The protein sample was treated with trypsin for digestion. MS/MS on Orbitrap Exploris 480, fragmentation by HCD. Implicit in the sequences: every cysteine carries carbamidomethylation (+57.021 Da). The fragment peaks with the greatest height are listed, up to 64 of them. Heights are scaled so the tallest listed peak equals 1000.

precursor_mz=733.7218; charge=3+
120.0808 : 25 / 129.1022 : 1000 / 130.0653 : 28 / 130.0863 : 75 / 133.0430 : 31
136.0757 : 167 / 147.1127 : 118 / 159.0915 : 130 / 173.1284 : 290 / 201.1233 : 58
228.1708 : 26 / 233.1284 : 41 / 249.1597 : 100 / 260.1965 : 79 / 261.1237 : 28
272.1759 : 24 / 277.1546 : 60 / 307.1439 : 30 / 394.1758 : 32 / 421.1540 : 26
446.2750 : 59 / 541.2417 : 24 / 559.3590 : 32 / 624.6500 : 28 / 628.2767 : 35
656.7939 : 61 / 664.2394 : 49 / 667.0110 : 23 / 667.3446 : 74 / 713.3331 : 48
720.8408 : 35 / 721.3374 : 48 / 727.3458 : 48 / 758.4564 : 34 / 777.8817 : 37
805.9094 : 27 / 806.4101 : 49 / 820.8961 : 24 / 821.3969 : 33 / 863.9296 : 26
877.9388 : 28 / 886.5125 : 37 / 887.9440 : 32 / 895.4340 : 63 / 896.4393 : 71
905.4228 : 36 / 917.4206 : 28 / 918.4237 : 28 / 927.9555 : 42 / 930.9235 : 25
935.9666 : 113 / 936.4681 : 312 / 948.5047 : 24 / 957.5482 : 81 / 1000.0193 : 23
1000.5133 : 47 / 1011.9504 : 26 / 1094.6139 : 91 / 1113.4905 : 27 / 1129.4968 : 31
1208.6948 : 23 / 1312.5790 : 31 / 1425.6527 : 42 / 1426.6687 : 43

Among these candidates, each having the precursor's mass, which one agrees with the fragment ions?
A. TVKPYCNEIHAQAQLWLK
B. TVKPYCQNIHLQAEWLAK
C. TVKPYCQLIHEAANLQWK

Choice A (TVKPYCNEIHAQAQLWLK).

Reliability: good
Peak annotations: y1-H2O at 129.1022, y1-NH3 at 130.0863, imm. C(cam) at 133.0430, imm. Y at 136.0757, y1 at 147.1127, imm. W at 159.0915, a2 at 173.1284, b2 at 201.1233, y2 at 260.1965, int. PYC at 421.1540, y3 at 446.2750, y4 at 559.3590, int. PYCNE at 664.2394, y16³⁺ at 667.0110, y6 at 758.4564, y13²⁺ at 805.9094, y13²⁺ 13C at 806.4101, b14²⁺ at 820.8961, b14²⁺ 13C at 821.3969, y7 at 886.5125, y15²⁺ at 935.9666, y8 at 957.5482, y16²⁺ at 1000.0193, y16²⁺ 13C at 1000.5133, y9 at 1094.6139